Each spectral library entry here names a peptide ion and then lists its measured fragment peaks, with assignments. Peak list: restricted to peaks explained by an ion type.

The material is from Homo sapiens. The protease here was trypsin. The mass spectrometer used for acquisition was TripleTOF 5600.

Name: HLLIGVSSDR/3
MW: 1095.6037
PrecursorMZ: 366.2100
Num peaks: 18
86.096 14 Imm-L/I
110.071 6 Imm-H
175.118 13 y1
223.157 8 a2
232.609 8 y4^2+
251.147 39 b2
290.144 6 y2
346.219 13 b3-18
360.209 11 precursor-18^3+
364.235 55 b3
377.173 19 y3
464.210 100 y4
477.312 7 b4
506.345 4 a5
534.340 62 b5
563.276 5 y5
620.306 7 y6
633.416 10 b6
ID confidence: 0.99

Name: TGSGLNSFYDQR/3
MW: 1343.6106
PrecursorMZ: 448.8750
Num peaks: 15
86.098 15 Imm-L/I
120.079 36 Imm-F
136.075 16 Imm-Y
159.076 10 b2
175.119 8 y1
303.179 52 y2
398.207 8 b5-18
418.206 24 y3
530.257 11 b6
564.252 6 y4-17
581.271 100 y4
600.266 7 b7-17
617.280 8 b7
728.347 18 y5
815.380 15 y6
ID confidence: 0.99